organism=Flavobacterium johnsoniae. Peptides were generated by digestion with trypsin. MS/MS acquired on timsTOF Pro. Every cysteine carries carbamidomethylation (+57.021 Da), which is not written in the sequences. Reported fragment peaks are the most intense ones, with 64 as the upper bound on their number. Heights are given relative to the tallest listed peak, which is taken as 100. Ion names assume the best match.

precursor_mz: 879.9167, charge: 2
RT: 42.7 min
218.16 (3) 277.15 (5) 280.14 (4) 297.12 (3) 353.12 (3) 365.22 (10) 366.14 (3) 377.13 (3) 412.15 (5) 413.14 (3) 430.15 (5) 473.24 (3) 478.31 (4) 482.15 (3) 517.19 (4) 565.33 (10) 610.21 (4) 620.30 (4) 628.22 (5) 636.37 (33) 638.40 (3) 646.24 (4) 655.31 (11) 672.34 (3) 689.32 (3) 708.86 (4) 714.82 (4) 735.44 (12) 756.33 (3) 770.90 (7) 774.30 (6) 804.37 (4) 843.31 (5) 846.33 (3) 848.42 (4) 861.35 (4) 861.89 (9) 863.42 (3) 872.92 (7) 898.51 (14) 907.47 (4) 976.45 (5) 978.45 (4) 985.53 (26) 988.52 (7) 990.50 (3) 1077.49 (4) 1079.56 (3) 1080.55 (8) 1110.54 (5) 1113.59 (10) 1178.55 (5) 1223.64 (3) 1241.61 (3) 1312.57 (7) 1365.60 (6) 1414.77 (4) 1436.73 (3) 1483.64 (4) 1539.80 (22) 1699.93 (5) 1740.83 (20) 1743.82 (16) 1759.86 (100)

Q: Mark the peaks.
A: 365.22 = y3; 478.31 = y4; 565.33 = y5; 636.37 = y6; 735.44 = y7; 898.51 = y8; 985.53 = y9; 1113.59 = y10; 430.15 = b4; 517.19 = b5; 646.24 = b6; 774.30 = b7; 297.12 = b3-H2O; 412.15 = b4-H2O; 628.22 = b6-H2O; 843.31 = b8-H2O

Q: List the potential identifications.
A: ENADSEQSYVASLFAK 99%

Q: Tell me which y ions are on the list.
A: y3, y4, y5, y6, y7, y8, y9 and y10.

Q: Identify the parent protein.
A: Histidine biosynthesis bifunctional protein HisIE (hisI, A5FFX5), residues 121 to 136.

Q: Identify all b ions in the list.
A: b4, b5, b6 and b7.

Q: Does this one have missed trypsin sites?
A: There are none.